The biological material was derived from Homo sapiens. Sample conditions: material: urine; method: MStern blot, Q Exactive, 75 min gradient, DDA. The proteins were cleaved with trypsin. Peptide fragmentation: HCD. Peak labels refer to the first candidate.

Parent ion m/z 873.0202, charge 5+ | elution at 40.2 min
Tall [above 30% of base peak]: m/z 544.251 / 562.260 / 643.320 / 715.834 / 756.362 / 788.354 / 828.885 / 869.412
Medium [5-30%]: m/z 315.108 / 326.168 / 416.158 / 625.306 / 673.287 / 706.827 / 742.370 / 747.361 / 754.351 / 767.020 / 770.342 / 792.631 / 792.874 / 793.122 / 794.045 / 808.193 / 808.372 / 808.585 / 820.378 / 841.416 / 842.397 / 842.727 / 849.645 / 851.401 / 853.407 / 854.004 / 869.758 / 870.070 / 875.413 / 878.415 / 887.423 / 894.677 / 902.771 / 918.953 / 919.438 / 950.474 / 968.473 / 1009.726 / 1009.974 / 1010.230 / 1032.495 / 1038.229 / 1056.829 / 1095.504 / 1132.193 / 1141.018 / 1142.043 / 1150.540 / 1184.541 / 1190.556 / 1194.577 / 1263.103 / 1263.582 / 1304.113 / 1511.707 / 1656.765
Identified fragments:
562.26 y5
788.35 y7 +PE
887.42 y8 +V
715.83 y13++
1656.77 y15 +PE
828.89 y15++
878.42 y16++ +V
767.02 y21+++
1263.10 y23++ +PE
842.40 y23+++
875.41 y24+++ +V
326.17 b3 +VPE
869.41 b8
968.47 b9 +V
1194.58 b11 +PE
918.95 b17++
544.25 y5-H2O
673.29 y6-H2O
770.34 y7-H2O
706.83 y13-H2O++
820.38 y15-NH3++
1141.02 y21-H2O++
1304.11 y24-NH3++
851.40 b8-H2O
950.47 b9-H2O
841.42 a8
315.11 internal PGC[Carbamidomethyl]
416.16 internal PGC[Carbamidomethyl]T
643.32 internal PGC[Carbamidomethyl]TKV
842.73 y23+++ iso1
First choice: VPEPGC[Carbamidomethyl]TKVPEPGC[Carbamidomethyl]TKVPEPGC[Carbamidomethyl]TKVPEPGC[Carbamidomethyl]TKVPEPGC[Carbamidomethyl]TK
Chance of being right: 0.90
Next best: nothing close
PTMs: carbamidomethylation on C6, carbamidomethylation on C14, carbamidomethylation on C22, carbamidomethylation on C30 and carbamidomethylation on C38; Calculated monoisotopic mass: 4360.0670 Da; Bond coverage: 13 of 39; Measured neutral mass: 4360.065 Da